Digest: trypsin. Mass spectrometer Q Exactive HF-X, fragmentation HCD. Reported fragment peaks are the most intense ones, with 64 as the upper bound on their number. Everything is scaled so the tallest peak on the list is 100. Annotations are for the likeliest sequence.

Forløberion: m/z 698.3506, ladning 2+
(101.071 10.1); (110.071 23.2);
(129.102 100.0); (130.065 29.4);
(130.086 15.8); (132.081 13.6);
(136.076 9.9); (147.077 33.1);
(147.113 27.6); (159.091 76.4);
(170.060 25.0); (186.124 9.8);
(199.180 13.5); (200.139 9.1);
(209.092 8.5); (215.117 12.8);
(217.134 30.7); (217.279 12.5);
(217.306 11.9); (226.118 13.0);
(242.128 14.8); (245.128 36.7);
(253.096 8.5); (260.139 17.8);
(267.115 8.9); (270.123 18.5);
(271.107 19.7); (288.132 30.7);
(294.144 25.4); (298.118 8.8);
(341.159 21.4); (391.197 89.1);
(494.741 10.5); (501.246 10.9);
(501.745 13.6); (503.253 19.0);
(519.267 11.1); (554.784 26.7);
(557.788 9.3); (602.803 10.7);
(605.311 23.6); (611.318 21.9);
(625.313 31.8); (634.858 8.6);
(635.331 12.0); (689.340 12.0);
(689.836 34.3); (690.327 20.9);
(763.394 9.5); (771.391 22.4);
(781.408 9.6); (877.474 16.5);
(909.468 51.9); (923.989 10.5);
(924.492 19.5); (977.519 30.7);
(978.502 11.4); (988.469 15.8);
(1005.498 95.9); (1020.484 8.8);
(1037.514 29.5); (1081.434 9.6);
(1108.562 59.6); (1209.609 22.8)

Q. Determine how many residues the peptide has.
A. Residue count: 12.

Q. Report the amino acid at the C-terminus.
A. Glutamine (Q)

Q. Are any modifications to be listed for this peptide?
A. Modifications to report: none.

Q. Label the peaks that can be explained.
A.
ion	m/z
y1 +Q	147.077
y2 +F	294.144
y3 +P	391.197
y5 +PH	625.313
y6 +R	781.408
y8 +GA	909.468
y9++ +Q	519.267
y10 +A	1108.562
y10++	554.784
y11 +T	1209.609
y11++	605.311
b2 +WT	288.132
b7	771.391
b9 +PH	1005.498
b9++	503.253
b2-H2O	270.123
b3-H2O	341.159
b9-NH3	988.469
b9-NH3++	494.741
a2	260.139
parent-H2O++	689.340
parent-NH3++	689.836
int PF-CO	217.134
int PF	245.128
Imm-Q	101.071
Imm-H	110.071
Imm-W	159.091

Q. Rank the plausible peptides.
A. WTAQGARPHPFQ
Est. probability: 0.99

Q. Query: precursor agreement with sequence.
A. Calculated m/z: 698.3495; error: +1.6 ppm.

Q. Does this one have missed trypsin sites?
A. Zero missed sites.

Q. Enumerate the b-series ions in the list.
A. b2, b7 and b9.

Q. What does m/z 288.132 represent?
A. The ion observed at m/z 288.132 is b2. It represents the first 2 residues (WT), charge 1+.